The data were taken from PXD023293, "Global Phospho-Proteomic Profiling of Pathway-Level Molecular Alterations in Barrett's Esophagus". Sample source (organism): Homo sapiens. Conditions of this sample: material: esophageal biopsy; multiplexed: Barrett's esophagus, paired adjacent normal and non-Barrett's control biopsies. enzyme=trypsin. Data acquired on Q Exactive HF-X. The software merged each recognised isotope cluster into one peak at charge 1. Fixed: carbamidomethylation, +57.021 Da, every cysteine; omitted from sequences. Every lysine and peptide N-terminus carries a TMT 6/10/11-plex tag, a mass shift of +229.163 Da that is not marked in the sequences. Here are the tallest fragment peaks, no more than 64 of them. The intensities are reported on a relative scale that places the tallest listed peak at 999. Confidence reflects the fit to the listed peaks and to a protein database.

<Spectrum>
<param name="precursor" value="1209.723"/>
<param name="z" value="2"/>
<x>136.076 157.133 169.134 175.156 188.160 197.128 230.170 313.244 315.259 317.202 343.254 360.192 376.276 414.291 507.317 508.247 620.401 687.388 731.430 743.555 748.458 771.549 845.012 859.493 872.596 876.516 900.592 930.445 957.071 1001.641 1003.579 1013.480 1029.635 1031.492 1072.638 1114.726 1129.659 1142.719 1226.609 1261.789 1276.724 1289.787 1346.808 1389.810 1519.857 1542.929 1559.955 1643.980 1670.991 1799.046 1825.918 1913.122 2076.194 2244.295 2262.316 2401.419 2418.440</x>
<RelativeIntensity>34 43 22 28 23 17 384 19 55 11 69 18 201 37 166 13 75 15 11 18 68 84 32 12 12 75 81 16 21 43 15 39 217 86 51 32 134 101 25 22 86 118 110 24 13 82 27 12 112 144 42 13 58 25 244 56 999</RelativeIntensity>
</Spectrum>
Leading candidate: IAKEEIFGPVQQIMK
Estimated confidence: 0.99
Mods: only the fixed ones | Matched intensity: 81% | Bonds covered: 13 of 14 | From protein: Aldehyde dehydrogenase 1A1 (ALDH1A1, P00352) | Taxon: Homo sapiens | Neutral mass: 2417.431 Da | Stretches of unproven order: P9-V10
Explained peaks: [(2418.440, "prec"), (230.170, "cleaved tag"), (1029.635, "b5"), (376.276, "y1"), (507.317, "y2"), (1799.046, "b12"), (1129.659, "y8"), (1289.787, "b7"), (1670.991, "b11"), (1346.808, "b8"), (1142.719, "b6"), (1276.724, "y9"), (771.549, "b3"), (1542.929, "b10"), (900.592, "b4"), (876.516, "y5"), (620.401, "y3"), (343.254, "b1"), (748.458, "y4"), (2076.194, "y14"), (315.259, "a1"), (1072.638, "y7"), (1001.641, "a5"), (414.291, "b2"), (1114.726, "a6"), (1389.810, "y10"), (169.134, "int(PV-CO)"), (1261.789, "a7"), (743.555, "a3"), (197.128, "int(PV)"), (687.388, "int(AKEE)"), (859.493, "y5-NH3"), (872.596, "a4"), (731.430, "y4-NH3")]